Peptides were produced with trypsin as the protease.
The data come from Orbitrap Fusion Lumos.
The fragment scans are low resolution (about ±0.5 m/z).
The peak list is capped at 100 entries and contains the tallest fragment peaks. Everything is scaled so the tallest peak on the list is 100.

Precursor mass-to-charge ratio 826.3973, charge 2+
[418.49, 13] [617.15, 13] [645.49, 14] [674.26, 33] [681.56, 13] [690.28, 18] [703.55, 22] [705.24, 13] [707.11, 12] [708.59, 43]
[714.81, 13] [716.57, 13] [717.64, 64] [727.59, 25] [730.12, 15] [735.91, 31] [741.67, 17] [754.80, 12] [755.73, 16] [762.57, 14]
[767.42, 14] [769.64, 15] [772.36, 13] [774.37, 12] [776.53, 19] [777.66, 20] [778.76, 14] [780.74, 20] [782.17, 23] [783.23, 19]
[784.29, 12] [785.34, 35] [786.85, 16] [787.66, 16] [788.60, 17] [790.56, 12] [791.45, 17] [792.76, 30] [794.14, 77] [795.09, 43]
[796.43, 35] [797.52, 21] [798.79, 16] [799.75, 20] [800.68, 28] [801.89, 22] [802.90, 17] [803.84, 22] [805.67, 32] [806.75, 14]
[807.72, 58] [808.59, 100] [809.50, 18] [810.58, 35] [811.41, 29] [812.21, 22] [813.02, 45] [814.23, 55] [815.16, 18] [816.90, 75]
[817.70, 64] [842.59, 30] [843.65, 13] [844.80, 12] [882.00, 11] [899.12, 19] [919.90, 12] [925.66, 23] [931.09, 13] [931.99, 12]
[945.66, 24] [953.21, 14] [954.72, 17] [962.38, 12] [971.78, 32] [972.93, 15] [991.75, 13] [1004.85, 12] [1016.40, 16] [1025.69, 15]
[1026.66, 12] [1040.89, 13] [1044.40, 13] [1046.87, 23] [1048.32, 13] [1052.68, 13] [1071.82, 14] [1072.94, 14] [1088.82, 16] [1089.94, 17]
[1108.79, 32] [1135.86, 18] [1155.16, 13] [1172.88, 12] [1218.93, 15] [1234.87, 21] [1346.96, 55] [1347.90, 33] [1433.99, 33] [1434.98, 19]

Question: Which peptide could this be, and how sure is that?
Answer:
* AM[+15.9949]SPDYEDPVILSAK (99%)

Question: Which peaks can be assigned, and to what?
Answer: 418.49 = y(4), 727.59 = y(7), 842.59 = y(8), 971.78 = y(9), 1346.96 = y(12), 674.26 = y(12)^2+, 1433.99 = y(13), 717.64 = y(13)^2+, 681.56 = b(6), 810.58 = b(7), 954.72 = y(9)-NH3, 843.65 = y(8) isotope, 972.93 = y(9) isotope

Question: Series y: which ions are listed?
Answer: y4, y7, y8, y9, y12 and y13.

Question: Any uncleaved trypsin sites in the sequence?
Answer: There are none.

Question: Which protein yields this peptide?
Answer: OBG-type G domain-containing protein (SELMODRAFT_82136, D8R0E5), residues 303 to 317 (other genes whose proteins hold it: 1).

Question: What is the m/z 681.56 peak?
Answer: The ion at m/z 681.56 is b(6), corresponding to the first 6 residues (AMSPDY), charge 1+.